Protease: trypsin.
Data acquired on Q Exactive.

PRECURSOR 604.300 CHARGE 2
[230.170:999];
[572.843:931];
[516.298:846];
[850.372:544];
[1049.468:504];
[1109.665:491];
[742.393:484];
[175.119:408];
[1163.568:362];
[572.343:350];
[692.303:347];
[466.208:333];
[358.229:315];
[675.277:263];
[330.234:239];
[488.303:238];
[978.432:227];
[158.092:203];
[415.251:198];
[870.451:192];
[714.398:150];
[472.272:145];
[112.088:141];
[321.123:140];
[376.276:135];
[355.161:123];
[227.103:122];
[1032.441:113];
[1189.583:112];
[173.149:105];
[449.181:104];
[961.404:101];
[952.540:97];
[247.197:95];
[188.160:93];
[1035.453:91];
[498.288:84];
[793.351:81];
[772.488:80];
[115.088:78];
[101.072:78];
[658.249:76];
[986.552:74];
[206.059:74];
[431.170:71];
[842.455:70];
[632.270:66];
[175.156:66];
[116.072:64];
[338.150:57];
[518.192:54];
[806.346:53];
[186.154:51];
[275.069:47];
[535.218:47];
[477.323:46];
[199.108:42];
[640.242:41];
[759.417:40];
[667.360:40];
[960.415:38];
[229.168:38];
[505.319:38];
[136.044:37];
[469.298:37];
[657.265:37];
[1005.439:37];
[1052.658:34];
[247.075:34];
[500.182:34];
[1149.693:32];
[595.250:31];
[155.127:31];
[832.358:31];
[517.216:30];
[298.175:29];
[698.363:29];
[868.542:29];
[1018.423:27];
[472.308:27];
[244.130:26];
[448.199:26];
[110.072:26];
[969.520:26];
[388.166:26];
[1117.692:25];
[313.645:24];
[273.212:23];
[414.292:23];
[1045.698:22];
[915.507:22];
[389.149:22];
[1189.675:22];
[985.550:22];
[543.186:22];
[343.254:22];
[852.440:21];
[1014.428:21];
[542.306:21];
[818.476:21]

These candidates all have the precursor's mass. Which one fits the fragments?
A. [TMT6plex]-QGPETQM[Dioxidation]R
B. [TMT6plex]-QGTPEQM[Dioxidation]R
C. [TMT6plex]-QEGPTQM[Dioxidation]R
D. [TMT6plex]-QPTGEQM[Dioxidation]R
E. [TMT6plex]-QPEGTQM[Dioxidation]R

B.

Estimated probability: 0.90
Assignments: 175.12 [y1], 338.15 [y2], 466.21 [y3], 595.25 [y4], 692.30 [y5], 793.35 [y6], 850.37 [y7], 358.23 [b1], 415.25 [b2], 516.30 [b3], 742.39 [b5], 870.45 [b6], 158.09 [y1-17], 321.12 [y2-17], 448.20 [y3-18], 449.18 [y3-17], 675.28 [y5-17], 832.36 [y7-18], 498.29 [b3-18], 852.44 [b6-18], 330.23 [a1], 488.30 [a3], 714.40 [a5], 842.46 [a6], 199.11 [internal TP], 227.10 [internal PE], 355.16 [internal PEQ], 518.19 [internal PEQM[Dioxidation]], 101.07 [Imm-Q], 112.09 [Imm-R-17], 230.17 [intact tag]